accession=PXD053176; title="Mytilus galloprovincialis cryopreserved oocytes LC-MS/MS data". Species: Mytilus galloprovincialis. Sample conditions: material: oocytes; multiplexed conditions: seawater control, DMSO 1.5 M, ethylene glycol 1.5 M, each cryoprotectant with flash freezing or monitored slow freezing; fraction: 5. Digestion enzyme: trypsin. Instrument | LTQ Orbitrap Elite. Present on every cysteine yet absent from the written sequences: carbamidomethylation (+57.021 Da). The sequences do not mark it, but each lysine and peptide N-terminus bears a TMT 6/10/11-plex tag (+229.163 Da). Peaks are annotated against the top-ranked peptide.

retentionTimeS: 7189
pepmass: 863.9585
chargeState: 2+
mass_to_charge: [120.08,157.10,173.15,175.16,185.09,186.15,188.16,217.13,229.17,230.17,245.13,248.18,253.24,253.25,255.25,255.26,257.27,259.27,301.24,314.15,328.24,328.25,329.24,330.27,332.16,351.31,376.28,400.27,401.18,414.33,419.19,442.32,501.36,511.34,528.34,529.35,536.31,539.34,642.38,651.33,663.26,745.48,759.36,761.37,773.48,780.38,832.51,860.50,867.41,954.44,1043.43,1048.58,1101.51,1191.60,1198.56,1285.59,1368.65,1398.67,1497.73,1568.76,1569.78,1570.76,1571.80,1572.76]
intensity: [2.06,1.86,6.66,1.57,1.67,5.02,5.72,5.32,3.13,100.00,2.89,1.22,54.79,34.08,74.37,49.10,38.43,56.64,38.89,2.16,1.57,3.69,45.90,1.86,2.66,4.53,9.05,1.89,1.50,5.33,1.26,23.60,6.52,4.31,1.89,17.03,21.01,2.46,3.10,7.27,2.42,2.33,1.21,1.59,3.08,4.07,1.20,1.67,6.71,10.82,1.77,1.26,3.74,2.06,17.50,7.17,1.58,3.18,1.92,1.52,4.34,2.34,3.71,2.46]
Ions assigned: y1 +K 376.28 | y2 +C 536.31 | y3 +D 651.33 | y4 +E 780.38 | y5 +S 867.41 | y6 +S 954.44 | y7 +F 1101.51 | y8 +P 1198.56 | y9 +S 1285.59 | y10 +L 1398.67 | b1 +V 329.24 | b2 +L 442.32 | b3 +S 529.35 | b5 +PF 773.48 | b6 +S 860.50 | b3-18 511.34 | a1 301.24 | a2 414.33 | a3 501.36 | a5 745.48 | a6 832.51 | int SPF-18 314.15 | int SPF 332.16 | int SPFS 419.19 | int PFSSED 663.26 | immonium F 120.08 | tag ion 230.17
Top hit: VLSPFSSEDCK (0.99)
Modifications: only the fixed ones | Formula: C70[13C]8H125N15[15N]2O24S | Precursor error: +0.7 ppm | Explained intensity: 47% | Protein's organism: Mytilus galloprovincialis | Observed mass: 1725.902 Da | Stretches of unproven order: none